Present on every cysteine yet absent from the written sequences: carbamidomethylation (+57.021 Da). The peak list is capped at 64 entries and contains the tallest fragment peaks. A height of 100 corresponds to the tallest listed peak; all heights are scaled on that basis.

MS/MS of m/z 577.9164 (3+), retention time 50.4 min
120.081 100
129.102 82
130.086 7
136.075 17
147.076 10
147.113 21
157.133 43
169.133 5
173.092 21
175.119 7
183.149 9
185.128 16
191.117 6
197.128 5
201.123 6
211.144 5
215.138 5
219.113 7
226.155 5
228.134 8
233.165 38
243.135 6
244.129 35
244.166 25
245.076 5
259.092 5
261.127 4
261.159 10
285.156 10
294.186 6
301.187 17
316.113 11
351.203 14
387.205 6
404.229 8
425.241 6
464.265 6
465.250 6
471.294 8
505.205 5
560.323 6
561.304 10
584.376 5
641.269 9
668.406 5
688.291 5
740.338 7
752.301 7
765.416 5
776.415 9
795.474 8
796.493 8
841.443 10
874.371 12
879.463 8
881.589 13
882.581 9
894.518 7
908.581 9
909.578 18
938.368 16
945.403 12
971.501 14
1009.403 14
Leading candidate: FLEDAFAGESM[Dioxidation]AHM[Oxidation]K
Match probability: 0.35
Observed mass: 1730.727 Da
Ions assigned:
* 147.113 = y1
* 752.301 = y6
* 938.368 = y8
* 1009.403 = y9
* 505.205 = y9++
* 261.159 = b2
* 129.102 = y1-H2O
* 130.086 = y1-NH3
* 874.371 = y8-CH4SO
* 945.403 = y9-CH4SO
* 233.165 = a2
* 316.113 = int. EDA
* 120.081 = imm. F

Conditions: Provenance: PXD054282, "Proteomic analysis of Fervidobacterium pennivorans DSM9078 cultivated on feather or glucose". Organism: Fervidobacterium pennivorans DSM 9078. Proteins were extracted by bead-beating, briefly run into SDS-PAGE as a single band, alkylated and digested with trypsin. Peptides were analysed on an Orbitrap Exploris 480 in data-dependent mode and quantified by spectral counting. The protein sample was treated with trypsin for digestion. Data acquired on Orbitrap Exploris 480.